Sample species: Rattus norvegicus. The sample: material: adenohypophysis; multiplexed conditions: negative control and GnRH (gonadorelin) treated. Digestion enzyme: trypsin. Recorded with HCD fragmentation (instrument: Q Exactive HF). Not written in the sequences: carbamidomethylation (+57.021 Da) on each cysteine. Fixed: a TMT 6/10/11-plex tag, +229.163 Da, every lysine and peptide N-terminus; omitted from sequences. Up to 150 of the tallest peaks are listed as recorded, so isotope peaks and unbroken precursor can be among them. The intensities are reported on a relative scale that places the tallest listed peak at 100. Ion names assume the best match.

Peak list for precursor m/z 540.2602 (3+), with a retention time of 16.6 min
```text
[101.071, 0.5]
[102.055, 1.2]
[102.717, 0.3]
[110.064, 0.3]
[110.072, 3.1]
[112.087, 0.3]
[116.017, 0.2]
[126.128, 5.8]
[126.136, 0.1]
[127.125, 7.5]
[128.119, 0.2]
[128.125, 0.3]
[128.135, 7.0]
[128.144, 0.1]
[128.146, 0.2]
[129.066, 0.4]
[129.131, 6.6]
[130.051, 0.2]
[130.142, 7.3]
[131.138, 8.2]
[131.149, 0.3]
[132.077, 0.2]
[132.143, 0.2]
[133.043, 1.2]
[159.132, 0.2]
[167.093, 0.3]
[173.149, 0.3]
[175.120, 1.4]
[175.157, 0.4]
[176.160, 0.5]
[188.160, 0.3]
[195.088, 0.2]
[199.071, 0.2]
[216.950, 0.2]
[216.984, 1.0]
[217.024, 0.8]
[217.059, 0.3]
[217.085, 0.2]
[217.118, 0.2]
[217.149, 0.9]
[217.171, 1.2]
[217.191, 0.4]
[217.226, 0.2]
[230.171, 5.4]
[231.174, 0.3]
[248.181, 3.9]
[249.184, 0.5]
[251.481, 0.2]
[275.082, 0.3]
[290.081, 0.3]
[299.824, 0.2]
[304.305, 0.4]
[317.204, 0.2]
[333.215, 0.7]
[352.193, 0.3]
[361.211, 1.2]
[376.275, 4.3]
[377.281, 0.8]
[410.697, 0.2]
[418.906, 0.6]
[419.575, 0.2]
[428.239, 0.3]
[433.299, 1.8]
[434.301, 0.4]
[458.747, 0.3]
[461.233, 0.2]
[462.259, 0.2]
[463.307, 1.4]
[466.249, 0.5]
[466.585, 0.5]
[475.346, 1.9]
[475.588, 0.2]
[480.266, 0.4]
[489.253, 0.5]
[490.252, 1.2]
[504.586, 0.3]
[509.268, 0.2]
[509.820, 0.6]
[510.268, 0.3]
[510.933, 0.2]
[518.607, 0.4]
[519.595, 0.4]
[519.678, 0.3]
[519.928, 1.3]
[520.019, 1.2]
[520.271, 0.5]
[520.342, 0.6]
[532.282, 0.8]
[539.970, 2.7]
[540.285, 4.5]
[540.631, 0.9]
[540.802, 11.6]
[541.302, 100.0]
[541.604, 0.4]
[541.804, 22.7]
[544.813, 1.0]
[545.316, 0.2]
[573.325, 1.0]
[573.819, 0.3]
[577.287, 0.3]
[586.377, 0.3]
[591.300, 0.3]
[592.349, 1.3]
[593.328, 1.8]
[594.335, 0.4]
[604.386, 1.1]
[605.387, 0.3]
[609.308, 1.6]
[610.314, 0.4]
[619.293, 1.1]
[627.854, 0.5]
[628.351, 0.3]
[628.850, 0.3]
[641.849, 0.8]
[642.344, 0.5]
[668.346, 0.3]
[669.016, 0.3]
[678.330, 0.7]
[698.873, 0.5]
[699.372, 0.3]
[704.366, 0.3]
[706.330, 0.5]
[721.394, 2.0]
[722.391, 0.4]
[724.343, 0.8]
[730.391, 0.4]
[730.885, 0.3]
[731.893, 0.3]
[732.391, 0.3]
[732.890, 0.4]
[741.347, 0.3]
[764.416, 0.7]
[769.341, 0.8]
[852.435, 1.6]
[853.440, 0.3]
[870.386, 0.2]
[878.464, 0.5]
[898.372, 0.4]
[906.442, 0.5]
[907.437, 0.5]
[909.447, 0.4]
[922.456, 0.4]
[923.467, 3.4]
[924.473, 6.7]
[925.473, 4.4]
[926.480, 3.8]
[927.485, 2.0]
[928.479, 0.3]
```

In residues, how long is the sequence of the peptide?
Residues: 9.

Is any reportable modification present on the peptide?
The answer is no.

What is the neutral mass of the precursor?
Evaluating 3 × (m/z − 1.00728) gives 1617.759 Da.

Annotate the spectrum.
[(376.275, "y1+"), (433.299, "y2+"), (217.149, "y2++"), (593.328, "y3+"), (721.394, "y4+"), (317.204, "b1+"), (480.266, "b2+"), (609.308, "b3+"), (769.341, "b4+"), (898.372, "b5+"), (704.366, "y4-NH3+"), (462.259, "b2-H2O+"), (591.300, "b3-H2O+"), (741.347, "a4+"), (870.386, "a5+"), (101.071, "imm(Q)"), (102.055, "imm(E)"), (133.043, "imm(C(cam))"), (230.171, "cleaved tag"), (126.128, "tag reporter"), (126.136, "tag reporter"), (127.125, "tag reporter"), (128.125, "tag reporter"), (128.135, "tag reporter"), (129.131, "tag reporter"), (130.142, "tag reporter"), (131.138, "tag reporter"), (131.149, "tag reporter"), (132.143, "tag reporter 13C"), (231.174, "cleaved tag 13C"), (377.281, "y1+ 13C"), (434.301, "y2+ 13C"), (594.335, "y3+ 13C"), (610.314, "b3+ 13C"), (722.391, "y4+ 13C")]

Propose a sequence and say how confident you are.
SYECEQCGK (99%)

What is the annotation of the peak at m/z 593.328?
Peak m/z 593.328 -> y3+: the last 3 residues (CGK), charge 1+.

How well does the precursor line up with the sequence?
Error +3.4 ppm vs. calculated m/z 540.2584.

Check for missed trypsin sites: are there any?
No site was missed.